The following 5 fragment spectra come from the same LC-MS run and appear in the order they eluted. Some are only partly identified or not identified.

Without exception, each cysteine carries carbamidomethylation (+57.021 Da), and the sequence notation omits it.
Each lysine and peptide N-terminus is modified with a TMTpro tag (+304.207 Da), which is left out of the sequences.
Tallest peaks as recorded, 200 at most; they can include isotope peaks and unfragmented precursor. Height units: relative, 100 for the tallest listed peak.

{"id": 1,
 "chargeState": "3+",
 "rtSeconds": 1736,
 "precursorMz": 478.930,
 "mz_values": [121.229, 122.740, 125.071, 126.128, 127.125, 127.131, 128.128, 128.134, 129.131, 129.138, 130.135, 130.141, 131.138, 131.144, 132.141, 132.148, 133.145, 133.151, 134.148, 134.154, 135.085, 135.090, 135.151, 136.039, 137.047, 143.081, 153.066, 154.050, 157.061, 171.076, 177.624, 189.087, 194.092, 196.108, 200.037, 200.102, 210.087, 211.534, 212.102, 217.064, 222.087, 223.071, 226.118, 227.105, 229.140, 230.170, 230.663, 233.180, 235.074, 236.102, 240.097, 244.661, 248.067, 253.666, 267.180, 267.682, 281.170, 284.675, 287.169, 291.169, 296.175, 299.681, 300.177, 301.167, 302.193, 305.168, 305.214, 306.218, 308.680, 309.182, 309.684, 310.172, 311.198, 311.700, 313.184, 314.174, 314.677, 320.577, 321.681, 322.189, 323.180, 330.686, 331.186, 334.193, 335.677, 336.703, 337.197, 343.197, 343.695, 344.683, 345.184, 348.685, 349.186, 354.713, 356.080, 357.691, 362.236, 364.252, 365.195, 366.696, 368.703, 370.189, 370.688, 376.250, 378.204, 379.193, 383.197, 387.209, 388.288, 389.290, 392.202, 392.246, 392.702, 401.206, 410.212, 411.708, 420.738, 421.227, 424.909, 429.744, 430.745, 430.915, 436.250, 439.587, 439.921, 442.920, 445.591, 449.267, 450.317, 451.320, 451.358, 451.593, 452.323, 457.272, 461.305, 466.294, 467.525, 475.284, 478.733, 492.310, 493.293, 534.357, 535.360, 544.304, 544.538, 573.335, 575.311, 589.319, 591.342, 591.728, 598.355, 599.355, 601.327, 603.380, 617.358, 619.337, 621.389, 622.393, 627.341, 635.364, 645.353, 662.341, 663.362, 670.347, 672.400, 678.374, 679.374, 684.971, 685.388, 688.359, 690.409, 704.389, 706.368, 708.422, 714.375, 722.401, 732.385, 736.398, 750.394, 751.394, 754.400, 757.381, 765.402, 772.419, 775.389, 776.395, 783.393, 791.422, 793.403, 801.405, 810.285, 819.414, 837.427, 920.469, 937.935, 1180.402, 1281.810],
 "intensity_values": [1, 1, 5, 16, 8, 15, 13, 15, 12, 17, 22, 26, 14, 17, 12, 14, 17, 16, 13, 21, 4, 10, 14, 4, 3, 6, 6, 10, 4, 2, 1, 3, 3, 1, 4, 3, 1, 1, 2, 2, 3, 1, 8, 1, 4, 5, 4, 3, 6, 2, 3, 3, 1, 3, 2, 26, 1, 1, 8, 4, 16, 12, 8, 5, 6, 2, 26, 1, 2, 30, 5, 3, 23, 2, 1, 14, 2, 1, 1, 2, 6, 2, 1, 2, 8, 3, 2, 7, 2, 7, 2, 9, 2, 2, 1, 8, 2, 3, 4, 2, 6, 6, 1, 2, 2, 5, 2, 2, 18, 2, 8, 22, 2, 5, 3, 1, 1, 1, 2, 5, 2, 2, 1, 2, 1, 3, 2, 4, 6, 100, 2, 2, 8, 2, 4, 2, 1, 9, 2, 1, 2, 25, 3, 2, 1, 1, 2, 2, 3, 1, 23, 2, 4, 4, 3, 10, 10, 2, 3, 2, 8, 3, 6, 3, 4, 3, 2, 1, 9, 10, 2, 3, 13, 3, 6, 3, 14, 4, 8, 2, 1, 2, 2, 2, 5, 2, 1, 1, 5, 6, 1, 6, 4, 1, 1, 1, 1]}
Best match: ST(-18.01)STSSM(+15.99)K
ID confidence: more likely than not, 70%
Competing matches: STS(-18.01)TSSM(+15.99)K, less likely, 15%
Peak annotations for the first candidate: 126.128 tag reporter, 127.125 tag reporter, 127.131 tag reporter, 128.128 tag reporter, 128.134 tag reporter, 129.131 tag reporter, 129.138 tag reporter, 130.135 tag reporter, 130.141 tag reporter, 131.138 tag reporter, 131.144 tag reporter, 132.141 tag reporter, 132.148 tag reporter, 133.145 tag reporter, 133.151 tag reporter, 134.148 tag reporter, 134.154 tag reporter, 135.151 tag reporter, 267.682 y2-CH4SO²⁺, 291.169 y2-NH3²⁺, 299.681 y2²⁺, 305.214 cleaved tag, 306.218 cleaved tag+i, 311.198 y3-CH4SO²⁺, 311.700 y3-CH4SO²⁺+i, 334.193 y3-H2O²⁺, 343.197 y3²⁺, 343.695 y3²⁺+i, 364.252 a1, 378.204 y4-NH3²⁺, 392.246 b1, 451.320 y1, 452.323 y1+i, 457.272 b2-H2O, 475.284 b2, 534.357 y2-CH4SO, 535.360 y2-CH4SO+i, 544.304 b3-H2O, 598.355 y2, 599.355 y2+i, 621.389 y3-CH4SO, 622.393 y3-CH4SO+i, 635.364 a4, 645.353 b4-H2O, 663.362 b4, 685.388 y3, 708.422 y4-CH4SO, 722.401 a5, 732.385 b5-H2O, 750.394 b5, 751.394 b5+i, 772.419 y4, 819.414 b6-H2O, 837.427 b6, 920.469 b7-CH4SO

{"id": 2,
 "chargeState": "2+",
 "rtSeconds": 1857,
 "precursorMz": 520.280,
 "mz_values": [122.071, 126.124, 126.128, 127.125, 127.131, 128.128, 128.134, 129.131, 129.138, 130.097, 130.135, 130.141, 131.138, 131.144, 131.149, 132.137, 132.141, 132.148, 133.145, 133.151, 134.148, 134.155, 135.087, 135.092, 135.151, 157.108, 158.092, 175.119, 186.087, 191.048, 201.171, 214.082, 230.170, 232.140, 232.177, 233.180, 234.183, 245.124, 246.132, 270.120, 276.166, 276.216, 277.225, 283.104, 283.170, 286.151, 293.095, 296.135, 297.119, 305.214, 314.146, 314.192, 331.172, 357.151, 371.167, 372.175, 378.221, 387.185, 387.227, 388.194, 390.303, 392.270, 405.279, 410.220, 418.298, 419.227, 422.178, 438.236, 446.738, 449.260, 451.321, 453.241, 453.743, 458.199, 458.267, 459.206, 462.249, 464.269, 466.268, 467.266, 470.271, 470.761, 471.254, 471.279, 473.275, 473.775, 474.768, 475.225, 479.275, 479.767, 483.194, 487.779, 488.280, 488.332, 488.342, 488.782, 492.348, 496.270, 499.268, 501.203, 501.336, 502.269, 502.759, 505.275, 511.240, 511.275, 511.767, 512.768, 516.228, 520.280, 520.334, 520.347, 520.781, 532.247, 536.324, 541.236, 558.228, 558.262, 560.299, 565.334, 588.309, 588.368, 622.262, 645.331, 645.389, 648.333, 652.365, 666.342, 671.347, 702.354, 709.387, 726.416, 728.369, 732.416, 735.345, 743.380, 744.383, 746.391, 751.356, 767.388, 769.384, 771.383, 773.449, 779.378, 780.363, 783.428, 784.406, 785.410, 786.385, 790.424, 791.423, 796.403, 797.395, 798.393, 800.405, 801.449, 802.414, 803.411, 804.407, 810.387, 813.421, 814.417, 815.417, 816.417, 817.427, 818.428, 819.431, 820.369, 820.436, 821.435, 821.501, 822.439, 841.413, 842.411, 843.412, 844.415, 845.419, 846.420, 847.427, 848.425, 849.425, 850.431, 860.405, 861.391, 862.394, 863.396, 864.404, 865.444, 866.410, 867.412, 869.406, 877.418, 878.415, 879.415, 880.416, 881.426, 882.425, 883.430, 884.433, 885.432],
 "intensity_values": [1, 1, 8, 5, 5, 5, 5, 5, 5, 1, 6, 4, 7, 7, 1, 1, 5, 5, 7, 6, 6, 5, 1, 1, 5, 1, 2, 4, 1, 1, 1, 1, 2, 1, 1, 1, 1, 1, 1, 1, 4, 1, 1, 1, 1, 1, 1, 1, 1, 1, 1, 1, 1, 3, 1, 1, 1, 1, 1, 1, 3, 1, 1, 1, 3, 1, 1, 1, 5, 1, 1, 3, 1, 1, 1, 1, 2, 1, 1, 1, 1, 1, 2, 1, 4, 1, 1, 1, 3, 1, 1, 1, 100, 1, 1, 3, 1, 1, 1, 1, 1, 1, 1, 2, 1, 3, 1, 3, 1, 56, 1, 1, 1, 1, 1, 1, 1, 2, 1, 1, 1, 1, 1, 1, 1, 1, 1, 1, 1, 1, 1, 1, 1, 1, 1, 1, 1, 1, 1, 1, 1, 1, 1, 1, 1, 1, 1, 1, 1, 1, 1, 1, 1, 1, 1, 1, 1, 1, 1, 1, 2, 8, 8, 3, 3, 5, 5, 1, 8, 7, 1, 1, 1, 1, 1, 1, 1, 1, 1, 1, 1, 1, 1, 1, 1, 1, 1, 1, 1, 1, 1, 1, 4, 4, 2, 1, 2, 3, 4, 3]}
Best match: LM(+15.99)SGS(-18.01)SR
ID confidence: less likely, 20%
Competing matches: LM(+15.99)SGSS(-18.01)R, less likely, 20%
Peak annotations for the first candidate: 126.124 tag reporter, 126.128 tag reporter, 127.125 tag reporter, 127.131 tag reporter, 128.128 tag reporter, 128.134 tag reporter, 129.131 tag reporter, 129.138 tag reporter, 130.135 tag reporter, 130.141 tag reporter, 131.138 tag reporter, 131.144 tag reporter, 131.149 tag reporter, 132.137 tag reporter, 132.141 tag reporter, 132.148 tag reporter, 133.145 tag reporter, 133.151 tag reporter, 134.148 tag reporter, 134.155 tag reporter, 135.151 tag reporter, 157.108 y1-H2O, 158.092 y1-NH3, 175.119 y1, 186.087 y4-NH3²⁺, 245.124 y2-NH3, 305.214 cleaved tag, 314.146 y3-NH3, 331.172 y3, 371.167 y4-NH3, 388.194 y4, 390.303 a1, 418.298 b1, 458.199 y5-NH3, 459.206 y5-NH3+i, 475.225 y5, 488.280 prec-CH4SO²⁺, 488.782 prec-CH4SO²⁺+i, 501.336 b2-CH4SO, 511.275 prec-H2O²⁺, 511.767 prec-NH3²⁺, 520.280 prec²⁺, 520.781 prec²⁺+i, 558.262 y6-CH4SO, 565.334 b2, 588.368 b3-CH4SO, 622.262 y6, 645.389 b4-CH4SO, 652.365 b3, 709.387 b4, 847.427 b6-H2O, 848.425 b6-H2O+i, 865.444 b6

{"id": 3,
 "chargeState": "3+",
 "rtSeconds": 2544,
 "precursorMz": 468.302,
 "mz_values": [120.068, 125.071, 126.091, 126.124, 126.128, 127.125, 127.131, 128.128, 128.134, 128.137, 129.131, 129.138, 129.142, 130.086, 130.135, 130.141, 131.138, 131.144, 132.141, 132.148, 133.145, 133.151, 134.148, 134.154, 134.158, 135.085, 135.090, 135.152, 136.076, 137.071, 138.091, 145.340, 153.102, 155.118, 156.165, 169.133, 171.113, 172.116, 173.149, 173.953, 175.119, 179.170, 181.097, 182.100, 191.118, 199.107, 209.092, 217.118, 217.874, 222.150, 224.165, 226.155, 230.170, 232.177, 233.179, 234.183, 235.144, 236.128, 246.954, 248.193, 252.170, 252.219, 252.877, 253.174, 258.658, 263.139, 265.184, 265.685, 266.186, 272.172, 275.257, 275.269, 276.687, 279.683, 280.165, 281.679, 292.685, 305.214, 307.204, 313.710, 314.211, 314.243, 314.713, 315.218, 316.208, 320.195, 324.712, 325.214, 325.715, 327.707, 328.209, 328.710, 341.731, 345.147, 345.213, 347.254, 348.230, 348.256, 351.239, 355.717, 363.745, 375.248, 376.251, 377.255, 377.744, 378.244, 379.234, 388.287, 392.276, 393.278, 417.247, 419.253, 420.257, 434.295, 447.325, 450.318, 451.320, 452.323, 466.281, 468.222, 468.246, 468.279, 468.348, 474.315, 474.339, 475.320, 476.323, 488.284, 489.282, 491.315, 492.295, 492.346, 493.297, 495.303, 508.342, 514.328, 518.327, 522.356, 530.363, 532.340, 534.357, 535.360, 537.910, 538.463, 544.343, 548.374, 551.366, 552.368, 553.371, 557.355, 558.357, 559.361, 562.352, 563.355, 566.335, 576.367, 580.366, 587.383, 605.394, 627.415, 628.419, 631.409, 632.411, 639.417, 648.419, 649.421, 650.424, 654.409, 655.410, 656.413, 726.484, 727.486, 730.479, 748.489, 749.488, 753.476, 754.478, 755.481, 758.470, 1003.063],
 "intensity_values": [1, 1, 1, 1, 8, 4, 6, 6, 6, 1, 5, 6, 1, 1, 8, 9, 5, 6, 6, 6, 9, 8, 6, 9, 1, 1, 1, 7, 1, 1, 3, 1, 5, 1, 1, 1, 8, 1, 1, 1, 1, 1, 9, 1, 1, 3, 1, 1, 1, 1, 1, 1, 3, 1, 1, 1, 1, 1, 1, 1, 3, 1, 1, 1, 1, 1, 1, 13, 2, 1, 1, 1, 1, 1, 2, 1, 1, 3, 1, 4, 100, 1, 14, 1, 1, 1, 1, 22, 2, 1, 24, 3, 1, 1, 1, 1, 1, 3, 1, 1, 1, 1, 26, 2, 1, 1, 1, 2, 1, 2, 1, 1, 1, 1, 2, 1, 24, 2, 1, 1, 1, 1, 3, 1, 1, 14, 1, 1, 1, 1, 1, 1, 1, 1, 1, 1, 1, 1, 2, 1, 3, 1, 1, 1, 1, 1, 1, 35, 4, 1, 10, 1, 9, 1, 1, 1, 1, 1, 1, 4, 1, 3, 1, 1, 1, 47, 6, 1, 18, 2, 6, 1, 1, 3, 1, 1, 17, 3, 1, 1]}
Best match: AVT(-18.01)PVPTK
ID confidence: highly likely, 90%
Peak annotations: 126.124 tag reporter, 126.128 tag reporter, 127.125 tag reporter, 127.131 tag reporter, 128.128 tag reporter, 128.134 tag reporter, 128.137 tag reporter, 129.131 tag reporter, 129.138 tag reporter, 129.142 tag reporter, 130.135 tag reporter, 130.141 tag reporter, 131.138 tag reporter, 131.144 tag reporter, 132.141 tag reporter, 132.148 tag reporter, 133.145 tag reporter, 133.151 tag reporter, 134.148 tag reporter, 134.154 tag reporter, 134.158 tag reporter, 135.152 tag reporter, 153.102 internal T(-18.01)P-CO, 171.113 internal PT-CO, 172.116 internal PT-CO+i, 181.097 internal T(-18.01)P, 182.100 internal T(-18.01)P+i, 199.107 internal PT, 276.687 y2²⁺, 280.165 internal VT(-18.01)P, 305.214 cleaved tag, 316.208 y3-H2O²⁺, 325.214 y3²⁺, 325.715 y3²⁺+i, 348.256 a1, 376.251 b1, 377.255 b1+i, 379.234 internal VT(-18.01)PV, 434.295 y1-NH3, 447.325 a2, 451.320 y1, 452.323 y1+i, 475.320 b2, 476.323 b2+i, 514.328 y7²⁺, 530.363 a3, 534.357 y2-H2O, 535.360 y2-H2O+i, 552.368 y2, 553.371 y2+i, 558.357 b3, 559.361 b3+i, 627.415 a4, 628.419 a4+i, 631.409 y3-H2O, 632.411 y3-H2O+i, 649.421 y3, 650.424 y3+i, 655.410 b4, 656.413 b4+i, 726.484 a5, 727.486 a5+i, 730.479 y4-H2O, 748.489 y4, 749.488 y4+i, 754.478 b5, 755.481 b5+i

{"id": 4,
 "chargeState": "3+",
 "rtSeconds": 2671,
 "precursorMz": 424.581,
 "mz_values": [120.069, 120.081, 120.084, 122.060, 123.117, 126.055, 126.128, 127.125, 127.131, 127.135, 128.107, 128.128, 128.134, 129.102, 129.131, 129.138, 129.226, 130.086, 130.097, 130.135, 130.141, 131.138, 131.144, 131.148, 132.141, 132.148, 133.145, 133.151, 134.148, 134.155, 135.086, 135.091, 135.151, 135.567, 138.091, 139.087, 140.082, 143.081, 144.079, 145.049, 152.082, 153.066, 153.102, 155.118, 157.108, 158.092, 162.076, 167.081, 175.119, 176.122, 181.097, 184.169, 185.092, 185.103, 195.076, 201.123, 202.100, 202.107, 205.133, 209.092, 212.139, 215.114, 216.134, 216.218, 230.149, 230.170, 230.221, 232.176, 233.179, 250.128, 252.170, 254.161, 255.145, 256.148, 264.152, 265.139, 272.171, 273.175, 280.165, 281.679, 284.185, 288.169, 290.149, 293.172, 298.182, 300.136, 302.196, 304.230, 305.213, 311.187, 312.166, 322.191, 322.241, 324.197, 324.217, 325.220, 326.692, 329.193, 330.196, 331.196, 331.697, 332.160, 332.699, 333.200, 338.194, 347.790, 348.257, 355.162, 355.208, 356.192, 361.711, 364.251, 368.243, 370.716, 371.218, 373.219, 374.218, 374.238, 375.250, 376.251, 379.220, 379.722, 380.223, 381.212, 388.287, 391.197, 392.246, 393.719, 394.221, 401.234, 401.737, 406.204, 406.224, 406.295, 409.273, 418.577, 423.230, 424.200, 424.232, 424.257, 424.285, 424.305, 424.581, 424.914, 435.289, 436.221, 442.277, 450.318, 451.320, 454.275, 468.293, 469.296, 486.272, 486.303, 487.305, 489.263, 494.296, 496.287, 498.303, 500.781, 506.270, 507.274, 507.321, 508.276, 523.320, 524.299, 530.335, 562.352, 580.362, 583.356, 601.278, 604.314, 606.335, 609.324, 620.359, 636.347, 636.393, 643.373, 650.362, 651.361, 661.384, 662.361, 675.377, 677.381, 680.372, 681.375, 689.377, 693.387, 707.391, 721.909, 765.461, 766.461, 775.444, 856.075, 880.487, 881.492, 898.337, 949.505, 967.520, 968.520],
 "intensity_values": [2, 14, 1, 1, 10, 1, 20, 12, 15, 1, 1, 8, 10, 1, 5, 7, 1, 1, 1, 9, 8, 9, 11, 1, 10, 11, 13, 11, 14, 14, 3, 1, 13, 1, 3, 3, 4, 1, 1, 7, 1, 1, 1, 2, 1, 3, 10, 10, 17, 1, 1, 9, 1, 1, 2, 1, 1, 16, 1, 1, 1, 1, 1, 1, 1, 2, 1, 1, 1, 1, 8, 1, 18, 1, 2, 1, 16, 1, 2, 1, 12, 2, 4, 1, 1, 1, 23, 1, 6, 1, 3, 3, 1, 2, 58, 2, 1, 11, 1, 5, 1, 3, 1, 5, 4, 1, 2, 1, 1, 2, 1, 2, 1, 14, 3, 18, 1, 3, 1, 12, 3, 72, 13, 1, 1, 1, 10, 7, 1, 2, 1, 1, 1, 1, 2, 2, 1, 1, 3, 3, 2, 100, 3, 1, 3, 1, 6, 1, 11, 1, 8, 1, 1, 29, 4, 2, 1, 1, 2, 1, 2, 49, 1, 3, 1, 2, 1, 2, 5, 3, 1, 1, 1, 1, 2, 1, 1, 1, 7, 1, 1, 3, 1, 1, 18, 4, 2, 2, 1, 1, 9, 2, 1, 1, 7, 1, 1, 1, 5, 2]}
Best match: SDIS(-18.01)PLTPR
ID confidence: highly likely, 90%
Peak annotations: 126.128 tag reporter, 127.125 tag reporter, 127.131 tag reporter, 127.135 tag reporter, 128.128 tag reporter, 128.134 tag reporter, 129.131 tag reporter, 129.138 tag reporter, 130.135 tag reporter, 130.141 tag reporter, 131.138 tag reporter, 131.144 tag reporter, 131.148 tag reporter, 132.141 tag reporter, 132.148 tag reporter, 133.145 tag reporter, 133.151 tag reporter, 134.148 tag reporter, 134.155 tag reporter, 135.151 tag reporter, 157.108 y1-H2O, 158.092 y1-NH3, 175.119 y1, 176.122 y1+i, 254.161 y2-H2O, 255.145 y2-NH3, 256.148 y2-NH3+i, 272.171 y2, 273.175 y2+i, 280.165 internal IS(-18.01)P, 305.213 cleaved tag, 326.692 y6²⁺, 355.208 y3-H2O, 356.192 y3-NH3, 364.251 a1, 373.219 y3, 381.212 internal S(-18.01)PLT, 392.246 b1, 418.577 prec-H2O³⁺, 424.581 prec³⁺, 424.914 prec³⁺+i, 468.293 y4-H2O, 469.296 y4-H2O+i, 486.303 y4, 487.305 y4+i, 489.263 b2-H2O, 507.274 b2, 508.276 b2+i, 583.356 y5, 620.359 b3, 661.384 a4, 689.377 b4, 765.461 y7, 766.461 y7+i, 880.487 y8, 881.492 y8+i

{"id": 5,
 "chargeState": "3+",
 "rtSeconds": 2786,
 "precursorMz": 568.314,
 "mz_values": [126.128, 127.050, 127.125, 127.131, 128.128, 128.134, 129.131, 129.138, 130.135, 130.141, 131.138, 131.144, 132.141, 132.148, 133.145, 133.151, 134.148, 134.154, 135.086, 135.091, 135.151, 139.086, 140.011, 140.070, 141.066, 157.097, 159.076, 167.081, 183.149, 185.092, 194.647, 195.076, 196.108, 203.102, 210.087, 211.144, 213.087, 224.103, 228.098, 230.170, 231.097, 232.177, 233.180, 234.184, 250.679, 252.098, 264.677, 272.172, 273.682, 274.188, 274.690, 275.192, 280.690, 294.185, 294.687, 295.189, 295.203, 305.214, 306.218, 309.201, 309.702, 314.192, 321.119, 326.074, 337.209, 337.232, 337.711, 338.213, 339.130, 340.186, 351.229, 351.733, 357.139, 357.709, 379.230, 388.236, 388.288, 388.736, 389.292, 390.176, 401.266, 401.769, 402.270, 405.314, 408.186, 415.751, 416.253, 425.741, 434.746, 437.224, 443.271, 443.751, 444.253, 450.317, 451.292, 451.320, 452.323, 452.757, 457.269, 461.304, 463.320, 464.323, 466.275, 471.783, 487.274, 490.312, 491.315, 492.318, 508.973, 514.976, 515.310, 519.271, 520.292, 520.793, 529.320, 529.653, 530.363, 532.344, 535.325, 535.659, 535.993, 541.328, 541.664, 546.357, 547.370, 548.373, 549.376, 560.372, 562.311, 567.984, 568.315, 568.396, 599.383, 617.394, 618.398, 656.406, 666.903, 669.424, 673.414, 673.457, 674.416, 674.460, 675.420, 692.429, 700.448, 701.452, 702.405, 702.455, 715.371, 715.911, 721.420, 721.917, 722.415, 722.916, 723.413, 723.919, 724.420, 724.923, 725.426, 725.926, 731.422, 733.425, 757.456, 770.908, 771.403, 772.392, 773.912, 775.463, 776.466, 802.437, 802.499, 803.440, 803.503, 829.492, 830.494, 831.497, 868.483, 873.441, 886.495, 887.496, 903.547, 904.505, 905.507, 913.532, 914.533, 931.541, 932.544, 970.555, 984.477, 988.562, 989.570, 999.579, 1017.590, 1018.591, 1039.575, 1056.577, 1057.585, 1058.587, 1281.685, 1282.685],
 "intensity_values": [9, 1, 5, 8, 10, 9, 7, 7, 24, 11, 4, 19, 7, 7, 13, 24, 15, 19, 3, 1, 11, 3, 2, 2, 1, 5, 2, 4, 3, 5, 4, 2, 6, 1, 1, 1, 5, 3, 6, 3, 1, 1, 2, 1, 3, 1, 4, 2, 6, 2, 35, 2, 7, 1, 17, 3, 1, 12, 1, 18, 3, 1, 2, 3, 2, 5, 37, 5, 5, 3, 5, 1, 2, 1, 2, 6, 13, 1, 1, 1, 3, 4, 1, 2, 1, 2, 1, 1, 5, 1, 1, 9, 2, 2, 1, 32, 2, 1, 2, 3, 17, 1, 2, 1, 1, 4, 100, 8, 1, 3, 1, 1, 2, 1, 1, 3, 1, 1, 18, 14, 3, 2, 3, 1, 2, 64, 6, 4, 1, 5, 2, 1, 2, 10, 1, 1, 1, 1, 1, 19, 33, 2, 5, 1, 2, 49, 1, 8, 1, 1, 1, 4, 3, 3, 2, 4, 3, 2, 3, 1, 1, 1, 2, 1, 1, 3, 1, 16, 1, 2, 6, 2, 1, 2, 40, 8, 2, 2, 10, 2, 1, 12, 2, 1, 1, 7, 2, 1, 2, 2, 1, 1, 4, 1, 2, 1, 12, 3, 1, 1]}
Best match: NM(+15.99)FGETLHK via the M+2 peak
ID confidence: highly likely, 90%
Peak annotations: 126.128 tag reporter, 127.125 tag reporter, 127.131 tag reporter, 128.128 tag reporter, 128.134 tag reporter, 129.131 tag reporter, 129.138 tag reporter, 130.135 tag reporter, 130.141 tag reporter, 131.138 tag reporter, 131.144 tag reporter, 132.141 tag reporter, 132.148 tag reporter, 133.145 tag reporter, 133.151 tag reporter, 134.148 tag reporter, 134.154 tag reporter, 135.151 tag reporter, 294.687 y2²⁺, 295.189 y2²⁺+i, 351.229 y3²⁺, 351.733 y3²⁺+i, 451.320 y1, 452.323 y1+i, 457.269 y5-H2O²⁺, 466.275 y5²⁺, 701.452 y3, 702.455 y3+i, 802.499 y4, 803.503 y4+i, 913.532 y5-H2O, 914.533 y5-H2O+i, 931.541 y5, 932.544 y5+i, 970.555 y6-H2O, 988.562 y6, 989.570 y6+i

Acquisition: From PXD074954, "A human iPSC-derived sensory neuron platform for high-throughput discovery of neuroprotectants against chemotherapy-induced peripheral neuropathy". The sample was obtained from Homo sapiens. SDS lysis, reduction/alkylation, methanol/chloroform precipitation, Lys-C/trypsin digestion, Fe-NTA phosphopeptide enrichment, TMTpro 18plex labelling, high-pH reversed-phase fractionation into 24 fractions, LC-MS/MS on Orbitrap Ascend. Conditions of this sample: run type: fraction series; extract: Fe-NTA phosphopeptide enrichment; fraction: 12. Digestion: trypsin. Fragmentation: HCD; instrument: Orbitrap Ascend.